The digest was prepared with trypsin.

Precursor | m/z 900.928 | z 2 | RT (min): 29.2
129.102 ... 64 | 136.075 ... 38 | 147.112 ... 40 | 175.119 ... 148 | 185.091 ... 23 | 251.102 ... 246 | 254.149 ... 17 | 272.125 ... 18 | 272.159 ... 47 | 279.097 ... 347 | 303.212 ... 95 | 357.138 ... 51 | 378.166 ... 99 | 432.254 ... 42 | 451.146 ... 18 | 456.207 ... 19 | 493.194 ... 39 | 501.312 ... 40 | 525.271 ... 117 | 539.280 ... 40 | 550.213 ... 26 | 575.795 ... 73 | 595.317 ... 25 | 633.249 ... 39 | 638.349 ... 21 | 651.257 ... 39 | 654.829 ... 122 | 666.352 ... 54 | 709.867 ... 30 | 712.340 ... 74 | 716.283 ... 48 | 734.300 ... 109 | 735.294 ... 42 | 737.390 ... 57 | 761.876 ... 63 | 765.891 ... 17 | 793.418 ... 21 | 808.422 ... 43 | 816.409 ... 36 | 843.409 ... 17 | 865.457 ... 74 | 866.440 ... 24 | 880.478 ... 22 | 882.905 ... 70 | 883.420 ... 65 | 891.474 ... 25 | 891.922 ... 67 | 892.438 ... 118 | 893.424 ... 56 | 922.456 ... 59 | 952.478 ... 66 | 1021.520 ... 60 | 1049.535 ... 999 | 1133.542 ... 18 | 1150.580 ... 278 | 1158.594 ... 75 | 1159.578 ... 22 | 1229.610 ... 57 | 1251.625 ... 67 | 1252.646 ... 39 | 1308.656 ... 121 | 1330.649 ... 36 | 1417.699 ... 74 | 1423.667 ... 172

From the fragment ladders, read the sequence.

Precursor record: m/z 900.928 | charge 2+ | neutral mass 1799.841 Da.

y series from the C-terminal end, starting value H2O + H+ (19.018):
y1 175.119: +156.101 = R
y2 303.212: +128.093 = K
y3 432.254: +129.042 = E
y4 595.317: +163.063 = Y
y5 666.352: +71.035 = A
y6 737.390: +71.038 = A
y7 808.422: +71.032 = A
y8 865.457: +57.035 = G
y9 952.478: +87.021 = S
y10 1049.535: +97.057 = P
y11 1150.580: +101.045 = T
y12 1251.625: +101.045 = T
y13 1308.656: +57.031 = G
y14 1423.667: +115.011 = D
From the end of the y ladder to the whole peptide (MH+): 377.18 = unidentified residues

From a start of one proton (1.007), the b ions read from the N-terminal end:
b2 279.097: +278.090 = tentatively D + Y, or F + M, or M + M(+15.99), order unknown
b3 378.166: +99.069 = V
b4 493.194: +115.028 = D
b5 550.213: +57.019 = G
b6 651.257: +101.044 = T

So far the sequence reads <278.090>VDGTTPSGAAAYEKR, with masses in place of the unread parts.

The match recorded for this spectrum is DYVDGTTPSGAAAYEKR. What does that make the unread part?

278.090: DY, 278.090 by calculation
Its calculated mass is 1799.833 Da, and the precursor gives 1799.841.

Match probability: 99%
Fragment matches: 136.075 = immonium Y, 175.119 = y1, 185.091 = int PS, 251.102 = a2, 272.125 = int VDG, 279.097 = b2, 303.212 = y2, 378.166 = b3, 432.254 = y3, 493.194 = b4, 525.271 = y10^2, 550.213 = b5, 575.795 = y11^2, 595.317 = y4, 633.249 = b6-H2O, 651.257 = b6, 654.829 = y13^2, 666.352 = y5, 712.340 = y14^2, 734.300 = b7-H2O, 737.390 = y6, 761.876 = y15^2, 808.422 = y7, 843.409 = y16^2, 865.457 = y8, 891.922 = prec-H2O^2, 952.478 = y9, 1049.535 = y10, 1133.542 = y11-NH3, 1150.580 = y11, 1251.625 = y12, 1308.656 = y13, 1423.667 = y14